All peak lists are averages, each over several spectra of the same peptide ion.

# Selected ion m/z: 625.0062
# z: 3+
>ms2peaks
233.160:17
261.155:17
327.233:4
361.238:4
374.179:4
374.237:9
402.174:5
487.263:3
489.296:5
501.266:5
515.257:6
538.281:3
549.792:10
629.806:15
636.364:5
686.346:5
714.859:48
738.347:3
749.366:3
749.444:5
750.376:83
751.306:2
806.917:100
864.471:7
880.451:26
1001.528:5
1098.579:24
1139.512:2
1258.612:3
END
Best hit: LFLAGLC[Carbamidomethyl]PHDLFQLTK (99%)
Calculated monoisotopic mass: 1871.9968 Da
Intensity explained: 94%
Fragment matches:
361.238,y3 +LTK
489.296,y4 +Q
636.364,y5 +F
749.444,y6 +L
864.471,y7 +D
1001.528,y8 +H
501.266,y8^2
1098.579,y9 +P
549.792,y9^2
1258.612,y10 +C[Carbamidomethyl]
629.806,y10^2
686.346,y11^2 +L
714.859,y12^2 +G
750.376,y13^2 +A
806.917,y14^2 +L
538.281,y14^3
880.451,y15^2 +F
261.155,b2 +LF
374.237,b3 +L
233.160,a2
402.174,AGLC[Carbamidomethyl] internal
738.347,PHDLFQ internal

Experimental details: The sample was prepared from Zea mays. Fragmentation type: CID.